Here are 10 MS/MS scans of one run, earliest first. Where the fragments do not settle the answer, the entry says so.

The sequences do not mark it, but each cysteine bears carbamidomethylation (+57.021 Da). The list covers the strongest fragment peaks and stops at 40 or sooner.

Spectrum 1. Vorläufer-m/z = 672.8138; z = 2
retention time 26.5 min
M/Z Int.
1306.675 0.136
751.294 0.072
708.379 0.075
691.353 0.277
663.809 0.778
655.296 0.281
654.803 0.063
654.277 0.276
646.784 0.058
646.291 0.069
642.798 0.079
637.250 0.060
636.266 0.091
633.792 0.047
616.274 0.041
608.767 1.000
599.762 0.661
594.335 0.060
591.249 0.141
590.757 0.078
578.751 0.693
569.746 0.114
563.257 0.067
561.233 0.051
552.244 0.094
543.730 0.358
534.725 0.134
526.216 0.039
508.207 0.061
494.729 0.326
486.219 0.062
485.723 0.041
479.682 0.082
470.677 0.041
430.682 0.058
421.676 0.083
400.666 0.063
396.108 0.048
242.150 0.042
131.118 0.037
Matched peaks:
  594.335 y4
  708.379 y5 +N
  552.244 y8++ +D(ca)LE
  616.274 y9++ +Q
  242.150 b2 +LQ
  508.207 b4 +D(ca)L
  637.250 b5 +E
  751.294 b6 +N
  599.762 b9++ +QYR
  691.353 y5-NH3
  543.730 y8-NH3++
  590.757 b9-H2O++
  591.249 b9-NH3++
  663.809 parent-H2O++
  396.108 int(D(ca)LE)
Best candidate: LQDLENQYRK plus a calcium ion in place of two protons (+37.947 Da), site not determined
ID confidence: high, 90%
Competing matches: nothing close
Observed mass: 1343.613 Da

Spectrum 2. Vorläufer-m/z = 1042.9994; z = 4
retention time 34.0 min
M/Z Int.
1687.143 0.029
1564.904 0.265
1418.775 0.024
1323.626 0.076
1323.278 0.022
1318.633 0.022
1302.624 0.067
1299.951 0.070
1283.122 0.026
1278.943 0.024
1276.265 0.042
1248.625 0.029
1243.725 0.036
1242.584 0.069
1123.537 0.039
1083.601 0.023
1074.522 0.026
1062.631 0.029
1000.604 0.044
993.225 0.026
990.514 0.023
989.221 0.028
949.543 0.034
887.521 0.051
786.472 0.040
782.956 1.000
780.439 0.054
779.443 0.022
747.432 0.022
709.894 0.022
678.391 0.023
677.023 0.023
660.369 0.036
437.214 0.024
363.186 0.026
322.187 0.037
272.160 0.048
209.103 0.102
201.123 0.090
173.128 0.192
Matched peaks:
  363.186 y3 +SEK
  990.514 y9
  1242.584 y11 +HD
  1283.122 y22++
  1323.278 y35+++
  201.123 b2 +TV
  272.160 b3 +A
  173.128 a2
Best candidate: TVAATNM(ox)NETSSRSHAVFTIVFTQRCHDQLTGLDSEK at M+1
ID confidence: low, 50%
Competing matches: nothing close
Observed mass: 4167.968 Da (M+1 peak)

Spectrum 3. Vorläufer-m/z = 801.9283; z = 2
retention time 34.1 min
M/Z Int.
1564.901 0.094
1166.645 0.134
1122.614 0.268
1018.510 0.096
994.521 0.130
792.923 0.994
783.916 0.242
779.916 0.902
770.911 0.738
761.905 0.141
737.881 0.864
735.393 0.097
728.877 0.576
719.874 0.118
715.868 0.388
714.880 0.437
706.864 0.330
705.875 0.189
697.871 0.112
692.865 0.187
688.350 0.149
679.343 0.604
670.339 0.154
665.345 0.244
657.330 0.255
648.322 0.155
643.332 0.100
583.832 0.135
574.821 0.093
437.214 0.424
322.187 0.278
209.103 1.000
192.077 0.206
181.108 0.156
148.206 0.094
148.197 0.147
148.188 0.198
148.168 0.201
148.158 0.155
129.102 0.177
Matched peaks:
  1166.645 y10
  583.832 y10++
  209.103 b2 +AH
  322.187 b3 +I
  437.214 b4 +D
  679.343 b12++
  728.877 b13++ +V
  129.102 y1-H2O
  574.821 y10-H2O++
  670.339 b12-H2O++
  719.874 b13-H2O++
  181.108 a2
  792.923 parent-H2O++
Best candidate: AHIDKLTGILQEVK plus a calcium ion in place of two protons (+37.947 Da), site not determined
ID confidence: low, 40%
Competing matches: nothing close
Observed mass: 1601.842 Da

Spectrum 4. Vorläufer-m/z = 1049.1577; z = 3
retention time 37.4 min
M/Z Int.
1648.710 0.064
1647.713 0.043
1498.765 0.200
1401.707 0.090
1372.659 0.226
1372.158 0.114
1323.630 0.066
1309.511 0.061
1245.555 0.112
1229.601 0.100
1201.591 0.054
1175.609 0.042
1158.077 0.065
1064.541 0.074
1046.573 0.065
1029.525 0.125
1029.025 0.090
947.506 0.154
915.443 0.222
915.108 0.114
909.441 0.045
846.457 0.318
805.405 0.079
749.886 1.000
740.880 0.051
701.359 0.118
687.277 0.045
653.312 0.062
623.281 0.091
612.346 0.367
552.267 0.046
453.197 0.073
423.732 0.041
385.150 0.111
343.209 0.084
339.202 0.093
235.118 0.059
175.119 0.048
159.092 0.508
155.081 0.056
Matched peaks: none made
Best candidate: unassigned
Observed mass: 3144.451 Da

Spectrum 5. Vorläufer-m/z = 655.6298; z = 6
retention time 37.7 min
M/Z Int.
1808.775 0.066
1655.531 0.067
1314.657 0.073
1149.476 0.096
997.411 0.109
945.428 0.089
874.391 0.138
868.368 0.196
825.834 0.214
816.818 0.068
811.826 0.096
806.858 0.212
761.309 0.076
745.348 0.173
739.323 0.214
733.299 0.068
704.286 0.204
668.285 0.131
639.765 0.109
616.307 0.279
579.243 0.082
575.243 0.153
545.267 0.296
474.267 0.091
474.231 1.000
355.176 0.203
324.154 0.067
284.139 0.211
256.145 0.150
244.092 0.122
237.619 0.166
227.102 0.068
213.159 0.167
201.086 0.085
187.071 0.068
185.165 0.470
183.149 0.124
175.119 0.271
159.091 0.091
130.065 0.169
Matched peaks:
  175.119 y1 +R
  474.231 y4 +PSD
  237.619 y4++
  545.267 y5 +A
  616.307 y6 +A
  745.348 y7 +E
  874.391 y8 +E
  945.428 y9 +A
  806.858 y16++
  213.159 b2 +VI
  185.165 a2
  187.071 int(EG)
  201.086 int(EA)
  227.102 int(PE)
  244.092 int(QD)
  256.145 int(PW-CO)
  284.139 int(PW)
  324.154 int(PPE)
  355.176 int(PWA)
  159.091 immonium W
Best candidate: VIPLAQDHEDENEEGGEVPWAPPEGSEAAEEAAPSDR at M+1
ID confidence: high, 90%
Competing matches: nothing close
Molecular formula: C166H247N45O66 | Matched intensity: 64% | Observed mass: 3927.735 Da (M+1 peak)

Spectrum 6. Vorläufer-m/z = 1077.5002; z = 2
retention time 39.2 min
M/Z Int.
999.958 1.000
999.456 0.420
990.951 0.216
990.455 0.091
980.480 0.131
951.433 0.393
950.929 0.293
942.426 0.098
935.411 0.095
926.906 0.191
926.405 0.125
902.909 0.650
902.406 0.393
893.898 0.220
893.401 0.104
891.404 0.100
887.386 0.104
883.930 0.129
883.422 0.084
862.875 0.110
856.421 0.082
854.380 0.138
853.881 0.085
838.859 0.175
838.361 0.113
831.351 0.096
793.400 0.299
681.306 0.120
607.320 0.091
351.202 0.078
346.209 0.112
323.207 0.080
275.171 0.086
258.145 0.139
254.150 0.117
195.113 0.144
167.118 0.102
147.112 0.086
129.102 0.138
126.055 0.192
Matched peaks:
  147.112 y1 +K
  275.171 y2 +Q
  346.209 y3 +A
  607.320 y5 +NF
  793.400 y6 +W
  853.881 y15++
  902.406 y16++ +P
  950.929 y17++ +P
  999.456 y18++ +P
  254.150 b3 +GVP
  351.202 b4 +P
  258.145 y2-NH3
  893.401 y16-H2O++
  893.898 y16-NH3++
  942.426 y17-NH3++
  990.455 y18-H2O++
  990.951 y18-NH3++
  129.102 a2
  323.207 a4
  167.118 int(PP-CO)
  195.113 int(PP)
  854.380 y15++ iso1
  902.909 y16++ iso1
  951.433 y17++ iso1
Best candidate: GVPPPPGPPSEPVDWNFAQK + a calcium ion in place of two protons (+37.947 Da) (site open)
ID confidence: low, 40%
Competing matches: nothing close
Observed mass: 2152.986 Da

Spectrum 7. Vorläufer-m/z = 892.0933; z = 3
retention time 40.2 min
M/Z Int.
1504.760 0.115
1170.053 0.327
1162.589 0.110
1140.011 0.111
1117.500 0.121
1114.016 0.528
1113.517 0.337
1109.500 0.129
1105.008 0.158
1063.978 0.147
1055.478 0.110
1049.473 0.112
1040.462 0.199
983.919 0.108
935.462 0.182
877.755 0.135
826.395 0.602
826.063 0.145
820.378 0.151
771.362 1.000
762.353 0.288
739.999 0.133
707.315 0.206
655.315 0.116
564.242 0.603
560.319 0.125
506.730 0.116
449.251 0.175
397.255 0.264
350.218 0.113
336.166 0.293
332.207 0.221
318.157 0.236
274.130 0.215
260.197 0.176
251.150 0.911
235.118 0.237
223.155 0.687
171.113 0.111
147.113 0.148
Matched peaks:
  147.113 y1 +K
  260.197 y2 +I
  397.255 y3 +H
  560.319 y4 +Y
  771.362 y12++
  1063.978 y17++
  1170.053 y19++ +LV
  826.063 y20+++ +H
  336.166 b3 +TPH
  449.251 b4 +L
  762.353 y12-H2O++
  1105.008 y18-NH3++
  318.157 b3-H2O
  1049.473 b18-NH3++
  171.113 a2
  223.155 int(HL-CO)
  235.118 int(PH)
  251.150 int(HL)
  350.218 int(HLV)
Best candidate: TPHLVNLNEDPLMSECLLYHIK with a calcium ion in place of two protons (+37.947 Da) (unlocalised)
ID confidence: low, 40%
Competing matches: nothing close
Observed mass: 2673.258 Da

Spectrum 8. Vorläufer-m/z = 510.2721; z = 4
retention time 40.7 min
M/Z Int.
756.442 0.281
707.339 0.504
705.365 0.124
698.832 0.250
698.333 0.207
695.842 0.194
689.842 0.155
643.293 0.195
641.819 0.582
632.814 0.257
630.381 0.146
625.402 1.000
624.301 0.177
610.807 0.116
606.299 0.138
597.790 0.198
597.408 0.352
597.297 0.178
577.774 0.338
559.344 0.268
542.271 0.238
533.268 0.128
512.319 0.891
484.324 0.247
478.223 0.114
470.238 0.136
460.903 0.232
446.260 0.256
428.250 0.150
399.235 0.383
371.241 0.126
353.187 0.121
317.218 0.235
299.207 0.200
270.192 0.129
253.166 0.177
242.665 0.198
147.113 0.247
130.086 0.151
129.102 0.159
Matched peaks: none made
Best candidate: unassigned
Observed mass: 2037.059 Da

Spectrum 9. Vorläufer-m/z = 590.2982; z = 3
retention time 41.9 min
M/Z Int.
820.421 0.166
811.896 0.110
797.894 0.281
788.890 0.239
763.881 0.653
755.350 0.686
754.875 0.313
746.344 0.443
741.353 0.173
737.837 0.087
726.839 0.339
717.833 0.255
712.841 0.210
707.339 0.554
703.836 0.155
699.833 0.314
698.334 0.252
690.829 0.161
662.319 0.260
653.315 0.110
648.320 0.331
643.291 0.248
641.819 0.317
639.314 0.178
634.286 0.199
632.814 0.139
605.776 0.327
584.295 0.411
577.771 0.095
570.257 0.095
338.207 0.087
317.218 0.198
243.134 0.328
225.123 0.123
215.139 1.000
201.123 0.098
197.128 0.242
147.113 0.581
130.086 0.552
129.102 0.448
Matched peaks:
  147.113 y1 +K
  317.218 y3 +GL
  641.819 y13++
  707.339 y14++ +M
  763.881 y15++ +L
  820.421 y16++ +L
  243.134 b2 +EL
  129.102 y1-H2O
  130.086 y1-NH3
  632.814 y13-H2O++
  698.334 y14-H2O++
  754.875 y15-H2O++
  225.123 b2-H2O
  338.207 b3-H2O
  215.139 a2
  584.295 parent-H2O+++
  201.123 int(LS)
Best candidate: ELLMAQGLSASALEGLK plus a calcium ion in place of two protons (+37.947 Da), site not determined
ID confidence: low, 40%
Competing matches: nothing close
Observed mass: 1767.873 Da

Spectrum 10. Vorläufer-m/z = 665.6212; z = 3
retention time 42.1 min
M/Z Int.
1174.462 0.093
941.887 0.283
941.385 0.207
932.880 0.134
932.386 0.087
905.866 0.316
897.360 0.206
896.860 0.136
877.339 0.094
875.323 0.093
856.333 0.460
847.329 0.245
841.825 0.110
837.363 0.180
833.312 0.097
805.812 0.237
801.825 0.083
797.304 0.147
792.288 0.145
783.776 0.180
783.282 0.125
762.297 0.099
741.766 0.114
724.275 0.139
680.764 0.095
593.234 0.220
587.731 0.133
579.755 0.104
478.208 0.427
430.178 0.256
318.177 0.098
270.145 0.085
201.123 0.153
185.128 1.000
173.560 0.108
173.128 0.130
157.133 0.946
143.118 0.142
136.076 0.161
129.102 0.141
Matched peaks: none made
Best candidate: not identified
Observed mass: 1993.842 Da

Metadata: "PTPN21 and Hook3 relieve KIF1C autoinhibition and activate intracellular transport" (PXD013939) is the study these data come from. Material from Homo sapiens was analysed. Crosslinking mass spectrometry of purified recombinant human KIF1C-GFP to probe intramolecular autoinhibitory contacts between motor domain and stalk. KIF1C was crosslinked alone at physiological salt, alone at high salt, or together with the PTPN21 FERM domain, using BS3 or EDC crosslinkers. Purified KIF1C-GFP (with or without PTPN21-FERM) crosslinked with BS3 or EDC/sulfo-NHS, quenched, reduced, alkylated, trypsin digested, C18 stage-tip desalted; nano LC-MS/MS on Orbitrap Fusion, HCD, top speed mode. Recorded for this sample: material: purified recombinant KIF1C-GFP with PTPN21 FERM domain; treatment: PTPN21 FERM domain; salt: 150 mM NaCl. The proteins were cleaved with trypsin. Run on Orbitrap Fusion.